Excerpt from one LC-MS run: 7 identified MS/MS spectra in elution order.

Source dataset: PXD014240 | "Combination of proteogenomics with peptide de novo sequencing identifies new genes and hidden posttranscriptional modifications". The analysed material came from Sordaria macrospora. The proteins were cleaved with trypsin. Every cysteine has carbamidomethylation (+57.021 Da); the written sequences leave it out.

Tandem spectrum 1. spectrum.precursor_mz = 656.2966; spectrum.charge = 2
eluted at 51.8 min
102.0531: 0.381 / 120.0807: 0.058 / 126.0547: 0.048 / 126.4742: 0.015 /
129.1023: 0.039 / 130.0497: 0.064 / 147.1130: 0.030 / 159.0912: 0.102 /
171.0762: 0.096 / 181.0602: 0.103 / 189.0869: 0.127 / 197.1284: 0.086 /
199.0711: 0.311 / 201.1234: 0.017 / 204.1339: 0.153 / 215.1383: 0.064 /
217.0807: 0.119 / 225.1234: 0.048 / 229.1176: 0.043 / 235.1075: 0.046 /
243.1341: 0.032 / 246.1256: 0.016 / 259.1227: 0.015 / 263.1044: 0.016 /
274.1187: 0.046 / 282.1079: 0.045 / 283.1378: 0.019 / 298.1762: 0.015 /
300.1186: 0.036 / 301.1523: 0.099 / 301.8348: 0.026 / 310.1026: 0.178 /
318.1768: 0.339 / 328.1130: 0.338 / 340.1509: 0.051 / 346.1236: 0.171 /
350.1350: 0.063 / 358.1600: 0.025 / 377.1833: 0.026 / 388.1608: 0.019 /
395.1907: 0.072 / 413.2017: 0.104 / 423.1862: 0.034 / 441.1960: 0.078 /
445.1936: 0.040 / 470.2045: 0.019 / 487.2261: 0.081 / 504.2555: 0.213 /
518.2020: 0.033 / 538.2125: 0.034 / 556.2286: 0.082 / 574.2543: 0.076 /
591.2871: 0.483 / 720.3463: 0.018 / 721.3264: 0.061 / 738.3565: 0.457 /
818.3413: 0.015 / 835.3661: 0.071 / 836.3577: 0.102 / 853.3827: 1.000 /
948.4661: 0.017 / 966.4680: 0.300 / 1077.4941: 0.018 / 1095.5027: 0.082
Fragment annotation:
* 853.3827 = y7
* 591.2871 = y5
* 738.3565 = y6
* 102.0531 = a1
* 318.1768 = y3
* 328.1130 = b3-18
* 199.0711 = b2-18
* 966.4680 = y8
* 504.2555 = y4
* 346.1236 = b3
* 204.1339 = y2
* 189.0869 = a2
* 217.0807 = b2
* 159.0912 = imm W
* 836.3577 = y7-17
* 301.1523 = y3-17
* 1095.5027 = y9
* 556.2286 = b5-18
* 487.2261 = y4-17
* 441.1960 = b4-18
* 835.3661 = y7-18
* 215.1383 = EI-28 internal
* 350.1350 = DFS internal
* 721.3264 = y6-17
* 120.0807 = imm F
* 340.1509 = EID-18 internal
* 225.1234 = EI-18 internal
* 274.1187 = SW internal
* 235.1075 = FS internal
* 229.1176 = ID internal
* 445.1936 = SEID internal
* 129.1023 = y1-18
* 243.1341 = EI internal
* 147.1130 = y1
* 358.1600 = EID internal
* 388.1608 = SWN internal
* 1077.4941 = y9-18
* 720.3463 = y6-18
* 201.1234 = ID-28 internal
* 263.1044 = DF internal
* 246.1256 = SW-28 internal
Rank 1: ESEIDFSWNGK - firm, 99%
Formula: C58H82N14O21
Precursor mass error: +0.6 ppm
Explained intensity: 83%
Backbone bonds with an ion: 9 of 10
Residues whose order the peaks leave open: E1-S2

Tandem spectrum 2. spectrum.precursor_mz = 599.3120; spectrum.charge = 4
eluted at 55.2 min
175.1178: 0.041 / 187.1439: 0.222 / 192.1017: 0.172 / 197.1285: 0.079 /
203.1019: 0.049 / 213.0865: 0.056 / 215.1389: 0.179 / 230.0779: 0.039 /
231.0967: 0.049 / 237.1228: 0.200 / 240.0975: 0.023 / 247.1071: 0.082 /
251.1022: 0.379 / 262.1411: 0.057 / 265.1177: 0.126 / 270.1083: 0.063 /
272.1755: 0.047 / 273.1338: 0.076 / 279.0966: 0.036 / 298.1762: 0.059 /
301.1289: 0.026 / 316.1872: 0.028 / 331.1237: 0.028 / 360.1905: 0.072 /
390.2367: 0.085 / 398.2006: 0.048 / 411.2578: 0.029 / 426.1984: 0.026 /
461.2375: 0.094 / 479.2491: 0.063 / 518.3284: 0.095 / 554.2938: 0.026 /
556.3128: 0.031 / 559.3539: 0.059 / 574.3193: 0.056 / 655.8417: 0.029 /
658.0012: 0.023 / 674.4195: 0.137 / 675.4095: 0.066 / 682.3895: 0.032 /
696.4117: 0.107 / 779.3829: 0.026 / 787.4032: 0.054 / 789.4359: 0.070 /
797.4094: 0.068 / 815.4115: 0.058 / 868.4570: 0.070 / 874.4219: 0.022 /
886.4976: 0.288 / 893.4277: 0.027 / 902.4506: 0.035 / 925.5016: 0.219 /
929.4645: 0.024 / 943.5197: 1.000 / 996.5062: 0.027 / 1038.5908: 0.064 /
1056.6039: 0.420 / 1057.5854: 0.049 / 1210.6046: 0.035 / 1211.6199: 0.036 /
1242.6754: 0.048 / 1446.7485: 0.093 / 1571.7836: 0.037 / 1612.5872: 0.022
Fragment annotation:
* 943.5197 = y9
* 1056.6039 = y10
* 886.4976 = y8
* 187.1439 = TL-28 internal
* 925.5016 = y9-18
* 237.1228 = a2
* 215.1389 = TL internal
* 674.4195 = y6
* 265.1177 = b2
* 518.3284 = y4
* 461.2375 = b4-18
* 390.2367 = y3
* 247.1071 = b2-18
* 197.1285 = TL-18 internal
* 273.1338 = NW-28 internal
* 360.1905 = b3-18
* 1038.5908 = y10-18
* 270.1083 = GPD internal
* 479.2491 = b4
* 298.1762 = TLT-18 internal
* 262.1411 = y2
* 213.0865 = PD internal
* 574.3193 = b5-18
* 203.1019 = TE-28 internal
* 231.0967 = TE internal
* 1242.6754 = y11
* 230.0779 = DN internal
* 331.1237 = TDN internal
* 316.1872 = TLT internal
* 893.4277 = y16-17^2
* 301.1289 = NW internal
Rank 1: YTLTLTETDNWIGPDGVKKDK - firm, 99%
Formula: C107H168N26O36
Precursor mass error: +3.1 ppm
Explained intensity: 68%
Backbone bonds with an ion: 10 of 20
Residues whose order the peaks leave open: Y1-T2, L3-T4, L5-N10, P14-D15, G16-V17, D20-K21
Probable co-eluting peptide: DYQQINWHVDVQGDHGTLIR [z=4] - y1 175.1178, b2 279.0966, y5 559.3539, y6 696.4117, y8 868.4570, y13 1446.7485

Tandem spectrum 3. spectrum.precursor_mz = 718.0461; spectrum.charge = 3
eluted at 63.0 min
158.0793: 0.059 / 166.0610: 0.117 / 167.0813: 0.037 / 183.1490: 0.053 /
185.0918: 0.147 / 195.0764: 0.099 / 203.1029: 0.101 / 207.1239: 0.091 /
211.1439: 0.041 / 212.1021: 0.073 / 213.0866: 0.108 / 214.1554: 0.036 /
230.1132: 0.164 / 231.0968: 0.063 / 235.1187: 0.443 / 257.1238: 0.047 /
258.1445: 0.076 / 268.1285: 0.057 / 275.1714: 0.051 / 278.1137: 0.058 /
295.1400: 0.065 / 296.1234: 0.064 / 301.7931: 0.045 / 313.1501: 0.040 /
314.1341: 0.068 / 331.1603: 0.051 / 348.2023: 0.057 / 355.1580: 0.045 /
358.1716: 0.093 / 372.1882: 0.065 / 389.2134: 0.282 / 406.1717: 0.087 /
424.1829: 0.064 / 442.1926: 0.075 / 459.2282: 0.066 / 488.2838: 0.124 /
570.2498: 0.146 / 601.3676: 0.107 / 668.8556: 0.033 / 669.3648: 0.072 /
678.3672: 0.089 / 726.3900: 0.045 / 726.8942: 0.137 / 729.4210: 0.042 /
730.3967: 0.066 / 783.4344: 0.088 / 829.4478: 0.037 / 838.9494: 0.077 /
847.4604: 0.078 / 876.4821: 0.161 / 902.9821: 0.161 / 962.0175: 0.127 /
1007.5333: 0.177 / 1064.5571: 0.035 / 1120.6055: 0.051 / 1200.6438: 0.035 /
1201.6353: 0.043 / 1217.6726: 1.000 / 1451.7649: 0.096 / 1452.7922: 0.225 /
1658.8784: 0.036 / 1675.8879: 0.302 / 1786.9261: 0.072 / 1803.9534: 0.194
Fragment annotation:
* 1217.6726 = y10
* 235.1187 = PH internal
* 1675.8879 = y14-17
* 389.2134 = y3
* 1803.9534 = y15-17
* 1007.5333 = y8
* 230.1132 = TQ internal
* 876.4821 = y7
* 570.2498 = b5-18
* 488.2838 = y4
* 213.0866 = b2-18
* 601.3676 = y5
* 203.1029 = a2
* 1451.7649 = y12
* 358.1716 = TQQ internal
* 207.1239 = PH-28 internal
* 258.1445 = y2-17
* 442.1926 = b4-18
* 212.1021 = TQ-18 internal
* 669.3648 = y11-17^2
* 314.1341 = b3-18
* 459.2282 = b8-18^2
* 730.3967 = PLMFQL internal
* 372.1882 = y3-17
* 231.0968 = b2
* 348.2023 = LPH internal
* 183.1490 = LP-28 internal
* 331.1603 = TTQ internal
* 1120.6055 = y9
* 275.1714 = y2
* 257.1238 = QQ internal
* 726.3900 = y12^2
* 729.4210 = y6
* 211.1439 = LP internal
* 313.1501 = TTQ-18 internal
* 1200.6438 = y10-17
Rank 1: ETTQQLPHPLMFQLVNQK - firm, 99%
Formula: C96H154N26O28S
Precursor mass error: +0.8 ppm
Explained intensity: 68%
Backbone bonds with an ion: 11 of 17
Residues whose order the peaks leave open: E1-T2, T3-L6, P7-H8, Q17-K18

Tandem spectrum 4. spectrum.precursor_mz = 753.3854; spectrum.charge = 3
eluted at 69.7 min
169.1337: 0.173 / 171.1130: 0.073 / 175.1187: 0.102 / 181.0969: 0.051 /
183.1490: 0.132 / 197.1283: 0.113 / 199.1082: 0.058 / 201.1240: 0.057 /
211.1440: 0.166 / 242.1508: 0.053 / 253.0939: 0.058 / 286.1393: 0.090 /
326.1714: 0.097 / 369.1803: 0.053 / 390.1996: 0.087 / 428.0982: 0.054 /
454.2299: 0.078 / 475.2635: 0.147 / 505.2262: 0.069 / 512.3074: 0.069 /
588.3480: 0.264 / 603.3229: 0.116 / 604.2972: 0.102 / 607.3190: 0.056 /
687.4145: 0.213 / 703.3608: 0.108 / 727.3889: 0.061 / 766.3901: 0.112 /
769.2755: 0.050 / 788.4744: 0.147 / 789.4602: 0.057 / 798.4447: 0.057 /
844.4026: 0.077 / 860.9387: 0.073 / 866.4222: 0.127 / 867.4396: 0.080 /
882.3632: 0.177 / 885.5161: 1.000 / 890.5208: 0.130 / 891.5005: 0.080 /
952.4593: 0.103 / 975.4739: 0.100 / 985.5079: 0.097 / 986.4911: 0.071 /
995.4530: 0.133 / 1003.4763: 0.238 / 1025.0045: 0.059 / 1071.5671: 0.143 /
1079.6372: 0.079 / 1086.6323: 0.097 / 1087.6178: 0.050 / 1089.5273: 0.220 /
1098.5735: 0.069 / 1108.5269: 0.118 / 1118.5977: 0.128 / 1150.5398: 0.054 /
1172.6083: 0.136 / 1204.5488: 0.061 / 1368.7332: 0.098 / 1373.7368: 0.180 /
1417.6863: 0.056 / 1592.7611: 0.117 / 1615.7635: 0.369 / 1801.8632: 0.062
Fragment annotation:
* 1003.4763 = y8
* 211.1440 = b2
* 183.1490 = a2
* 866.4222 = y7
* 1592.7611 = y14
* 703.3608 = y6
* 604.2972 = y5
* 390.1996 = y3
* 505.2262 = y4
* 1801.8632 = y16-18
* 1150.5398 = y9
Rank 1: LPVEQVAGNSLFHYVVDNEK - good, 90%
Formula: C102H156N26O32
Precursor mass error: -1.6 ppm
Explained intensity: 16%
Backbone bonds with an ion: 9 of 19
Residues whose order the peaks leave open: L1-P2, V3-V6, A7-L11, N18-K20

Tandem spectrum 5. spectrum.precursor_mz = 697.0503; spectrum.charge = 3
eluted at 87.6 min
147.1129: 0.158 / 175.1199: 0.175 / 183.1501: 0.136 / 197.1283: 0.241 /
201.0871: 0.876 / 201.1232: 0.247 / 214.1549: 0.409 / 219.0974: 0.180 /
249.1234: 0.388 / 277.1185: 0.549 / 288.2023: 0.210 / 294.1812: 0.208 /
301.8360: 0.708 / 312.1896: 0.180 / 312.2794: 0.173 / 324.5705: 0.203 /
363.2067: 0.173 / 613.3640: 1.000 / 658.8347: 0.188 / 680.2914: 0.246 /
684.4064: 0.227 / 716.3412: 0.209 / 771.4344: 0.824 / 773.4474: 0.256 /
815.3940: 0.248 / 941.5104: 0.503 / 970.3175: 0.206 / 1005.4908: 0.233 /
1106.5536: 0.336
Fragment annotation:
* 613.3640 = y5
* 771.4344 = y7
* 214.1549 = a2
* 1106.5536 = y10
* 773.4474 = b7
* 1005.4908 = y9
* 684.4064 = y6
* 288.2023 = y2
* 294.1812 = PLT-18 internal
* 658.8347 = y12^2
* 312.1896 = PLT internal
* 175.1199 = y1
Rank 1: QIITGIFPLTSM[+15.9949]SAPVELR - good, 90%
Formula: C94H157N23O28S
Precursor mass error: +0.1 ppm
Explained intensity: 44%
Backbone bonds with an ion: 8 of 18
Residues whose order the peaks leave open: Q1-F7, P8-L9, S11-M12, P15-E17

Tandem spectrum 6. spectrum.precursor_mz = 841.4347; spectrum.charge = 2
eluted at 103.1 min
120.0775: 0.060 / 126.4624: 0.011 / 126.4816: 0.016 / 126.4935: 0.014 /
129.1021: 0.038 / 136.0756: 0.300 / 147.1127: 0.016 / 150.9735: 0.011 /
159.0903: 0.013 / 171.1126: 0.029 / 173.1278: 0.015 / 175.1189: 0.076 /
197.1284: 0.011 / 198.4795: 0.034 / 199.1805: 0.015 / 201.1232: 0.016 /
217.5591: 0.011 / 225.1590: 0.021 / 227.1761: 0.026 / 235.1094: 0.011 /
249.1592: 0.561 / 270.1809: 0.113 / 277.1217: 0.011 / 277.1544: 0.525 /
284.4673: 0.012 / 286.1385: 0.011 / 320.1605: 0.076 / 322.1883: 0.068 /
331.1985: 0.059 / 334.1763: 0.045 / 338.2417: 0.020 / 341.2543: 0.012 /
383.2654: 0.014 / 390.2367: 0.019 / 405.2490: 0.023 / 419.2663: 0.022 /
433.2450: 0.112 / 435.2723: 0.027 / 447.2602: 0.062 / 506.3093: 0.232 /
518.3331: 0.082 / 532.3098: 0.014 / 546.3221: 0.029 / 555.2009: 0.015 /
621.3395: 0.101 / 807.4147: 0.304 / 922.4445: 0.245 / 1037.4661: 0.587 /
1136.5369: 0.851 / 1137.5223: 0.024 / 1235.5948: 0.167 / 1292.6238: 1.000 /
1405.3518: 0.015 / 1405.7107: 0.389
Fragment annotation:
* 1292.6238 = y11
* 1136.5369 = y9
* 1037.4661 = y8
* 249.1592 = a2
* 277.1544 = b2
* 1405.7107 = y12
* 807.4147 = y6
* 136.0756 = imm Y
* 922.4445 = y7
* 506.3093 = y4
* 1235.5948 = y10
* 270.1809 = IGV internal
* 621.3395 = y5
* 518.3331 = a5
* 175.1189 = y1
* 322.1883 = y2
* 447.2602 = b4
* 171.1126 = IG internal
* 546.3221 = b5
* 435.2723 = y3
* 227.1761 = LI internal
* 419.2663 = a4
* 390.2367 = b3
* 199.1805 = LI-28 internal
* 383.2654 = LIGV internal
* 159.0903 = imm W
Rank 1: YLIGVVDDWDALFR - firm, 99%
Formula: C80H116N18O22
Precursor mass error: +2.2 ppm
Explained intensity: 89%
Backbone bonds with an ion: 12 of 13
Residues whose order the peaks leave open: Y1-L2

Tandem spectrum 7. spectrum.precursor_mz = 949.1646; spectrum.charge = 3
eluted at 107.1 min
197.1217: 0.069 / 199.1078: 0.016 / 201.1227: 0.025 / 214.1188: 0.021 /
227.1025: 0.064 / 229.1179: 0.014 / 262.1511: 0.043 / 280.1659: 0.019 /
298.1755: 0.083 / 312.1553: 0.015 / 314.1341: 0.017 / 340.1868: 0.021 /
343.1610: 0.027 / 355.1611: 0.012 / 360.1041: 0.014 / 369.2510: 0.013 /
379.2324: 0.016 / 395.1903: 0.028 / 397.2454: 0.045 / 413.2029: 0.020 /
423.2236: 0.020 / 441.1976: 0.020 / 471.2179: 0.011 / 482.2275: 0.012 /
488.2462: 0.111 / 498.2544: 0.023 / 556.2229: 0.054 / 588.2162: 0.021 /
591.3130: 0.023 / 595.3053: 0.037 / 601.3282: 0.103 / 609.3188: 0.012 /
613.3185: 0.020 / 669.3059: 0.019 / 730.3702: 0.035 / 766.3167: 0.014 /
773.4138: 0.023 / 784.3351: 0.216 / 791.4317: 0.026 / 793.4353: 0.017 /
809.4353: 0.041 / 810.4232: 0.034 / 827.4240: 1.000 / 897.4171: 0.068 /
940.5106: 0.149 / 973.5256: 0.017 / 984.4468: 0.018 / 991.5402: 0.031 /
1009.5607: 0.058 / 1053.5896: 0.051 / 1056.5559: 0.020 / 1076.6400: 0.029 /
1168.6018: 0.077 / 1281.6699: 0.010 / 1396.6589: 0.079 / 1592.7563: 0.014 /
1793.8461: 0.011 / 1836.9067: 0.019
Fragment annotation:
* 827.4240 = y7
* 940.5106 = y8
* 488.2462 = y4
* 601.3282 = y5
* 298.1755 = b3
* 1168.6018 = y10
* 227.1025 = PE internal
* 1009.5607 = b10
* 556.2229 = PVDED internal
* 1053.5896 = y9
* 397.2454 = b4
* 262.1511 = y2
* 809.4353 = b8
* 730.3702 = y6
* 991.5402 = b10-18
* 791.4317 = b8-18
* 201.1227 = b2
* 340.1868 = LPE internal
* 613.3185 = PESVSL internal
* 423.2236 = PVPE internal
* 441.1976 = PVDE internal
* 413.2029 = VPES internal
* 669.3059 = PVDEDL internal
* 1836.9067 = y16
* 280.1659 = b3-18
* 314.1341 = PES internal
* 199.1078 = PE-28 internal
* 379.2324 = b4-18
* 312.1553 = PVD internal
* 360.1041 = DED internal
* 229.1179 = DL internal
* 369.2510 = a4
* 609.3188 = PVPESV internal
* 471.2179 = y4-17
Rank 1: SLPVPESVSLPVDEDLDLLPELPESR - firm, 99%
Formula: C126H205N29O45
Precursor mass error: +2.6 ppm
Explained intensity: 73%
Backbone bonds with an ion: 13 of 25
Residues whose order the peaks leave open: S1-L2, P5-V8, S9-L10, P11-L16, P23-E24, S25-R26